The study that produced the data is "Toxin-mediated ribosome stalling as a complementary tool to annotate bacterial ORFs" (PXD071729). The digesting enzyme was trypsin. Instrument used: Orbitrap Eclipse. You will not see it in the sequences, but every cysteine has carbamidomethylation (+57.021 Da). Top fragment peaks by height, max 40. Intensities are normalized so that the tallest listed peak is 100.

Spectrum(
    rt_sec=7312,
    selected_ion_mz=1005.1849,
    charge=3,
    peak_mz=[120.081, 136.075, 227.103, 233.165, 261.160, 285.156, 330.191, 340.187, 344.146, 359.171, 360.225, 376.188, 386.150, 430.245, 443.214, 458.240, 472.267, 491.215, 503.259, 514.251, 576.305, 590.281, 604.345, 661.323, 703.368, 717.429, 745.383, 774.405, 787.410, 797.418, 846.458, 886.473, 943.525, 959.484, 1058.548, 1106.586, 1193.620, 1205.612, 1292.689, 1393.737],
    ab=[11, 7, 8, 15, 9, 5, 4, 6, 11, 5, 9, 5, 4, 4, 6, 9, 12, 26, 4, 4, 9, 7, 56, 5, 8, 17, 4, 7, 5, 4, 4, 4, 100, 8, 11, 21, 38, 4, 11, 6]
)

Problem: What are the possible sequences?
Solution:
  FIDDIVAGQVFINGMTVSYPELPFGGVK (0.98)

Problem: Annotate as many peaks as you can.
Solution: Imm-F = 120.081, Imm-Y = 136.075, PE internal = 227.103, a2 = 233.165, b2 = 261.160, GQV internal = 285.156, PEL internal = 340.187, IDD internal = 344.146, PFGG internal = 359.171, y4 = 360.225, b3 = 376.188, DDIV internal = 443.214, PFGGV internal = 458.240, y9++ = 472.267, b4 = 491.215, y6 = 604.345, b6 = 703.368, y7 = 717.429, b7 = 774.405, y9 = 943.525, b9 = 959.484, b10 = 1058.548, y10 = 1106.586, y11 = 1193.620, b11 = 1205.612, y12 = 1292.689, y13 = 1393.737